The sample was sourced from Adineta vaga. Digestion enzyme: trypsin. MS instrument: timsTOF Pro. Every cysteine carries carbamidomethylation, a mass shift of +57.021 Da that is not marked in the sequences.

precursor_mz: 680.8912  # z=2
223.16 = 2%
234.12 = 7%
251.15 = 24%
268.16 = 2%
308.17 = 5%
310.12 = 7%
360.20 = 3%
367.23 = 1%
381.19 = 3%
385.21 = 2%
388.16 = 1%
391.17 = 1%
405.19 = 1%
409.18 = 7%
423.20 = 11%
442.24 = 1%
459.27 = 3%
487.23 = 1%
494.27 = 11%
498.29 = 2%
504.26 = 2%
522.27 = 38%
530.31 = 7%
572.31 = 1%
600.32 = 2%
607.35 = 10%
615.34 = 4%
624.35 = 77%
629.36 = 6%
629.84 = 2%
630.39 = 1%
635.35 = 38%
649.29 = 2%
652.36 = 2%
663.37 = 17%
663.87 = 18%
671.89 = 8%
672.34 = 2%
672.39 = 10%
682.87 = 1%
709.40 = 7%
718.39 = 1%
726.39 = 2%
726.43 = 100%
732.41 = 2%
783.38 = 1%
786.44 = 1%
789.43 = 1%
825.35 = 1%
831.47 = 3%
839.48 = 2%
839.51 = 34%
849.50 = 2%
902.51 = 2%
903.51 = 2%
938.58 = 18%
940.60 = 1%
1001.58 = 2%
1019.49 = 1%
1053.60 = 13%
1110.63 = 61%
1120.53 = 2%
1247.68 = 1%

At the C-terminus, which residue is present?
Residue: arginine (R).

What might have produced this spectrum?
1) IHGDVLPVGIANR	99%

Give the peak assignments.
726.43: y7
624.35: y12²⁺
1110.63: y11
635.35: b6
522.27: b5
839.51: y8
251.15: b2
938.58: y9
1053.60: y10
423.20: b4
494.27: a5
607.35: a6
672.39: parent-H2O²⁺ M+1
671.89: parent-H2O²⁺
530.31: y5
409.18: internal-HGDV
310.12: internal-HGD
709.40: y7-NH3
308.17: b3
615.34: y12-H2O²⁺
360.20: y3
831.47: b8
1001.58: b10
223.16: a2
732.41: b7
385.21: internal-GDVL
504.26: b5-H2O
1247.68: y12
405.19: b4-H2O
367.23: internal-LPVG